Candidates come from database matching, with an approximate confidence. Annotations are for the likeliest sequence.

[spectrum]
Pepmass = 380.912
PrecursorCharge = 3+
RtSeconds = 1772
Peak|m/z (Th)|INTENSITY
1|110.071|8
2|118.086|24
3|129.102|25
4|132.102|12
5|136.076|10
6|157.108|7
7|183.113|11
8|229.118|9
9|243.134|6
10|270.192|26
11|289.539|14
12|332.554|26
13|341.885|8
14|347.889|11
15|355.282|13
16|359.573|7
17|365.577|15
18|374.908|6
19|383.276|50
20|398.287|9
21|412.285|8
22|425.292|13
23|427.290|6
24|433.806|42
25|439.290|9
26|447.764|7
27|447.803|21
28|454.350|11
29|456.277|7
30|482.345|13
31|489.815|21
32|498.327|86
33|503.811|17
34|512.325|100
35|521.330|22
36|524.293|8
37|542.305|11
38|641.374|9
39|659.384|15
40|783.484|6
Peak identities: 118.086 is y1+ | 659.384 is y6+ | 270.192 is b2+ | 383.276 is b3+ | 482.345 is b4+ | 412.285 is b7++ | 447.803 is b8++ | 512.325 is b9++ | 229.118 is y2-H2O+ | 641.374 is y6-H2O+ | 439.290 is b8-NH3++ | 503.811 is b9-NH3++ | 355.282 is a3+ | 454.350 is a4+ | 374.908 is prec-H2O+++
Proposed sequence: RLLVKRGAEV - confident
Modifications: none
Monoisotopic mass: 1139.7139 Da
Intensity explained: 45%
Bond coverage: 6 of 9
Organism: Homo sapiens
Precursor neutral mass: 1139.714 Da
Stretches of unproven order: R1-L2, K5-G7

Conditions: The sample was taken from Homo sapiens. Sample details: extract: HLA-I bound peptides (immunoprecipitation). Data were acquired on peptides that had not been treated with a protease. The mass spectrometer used was Orbitrap Fusion Lumos, with HCD as the fragmentation method.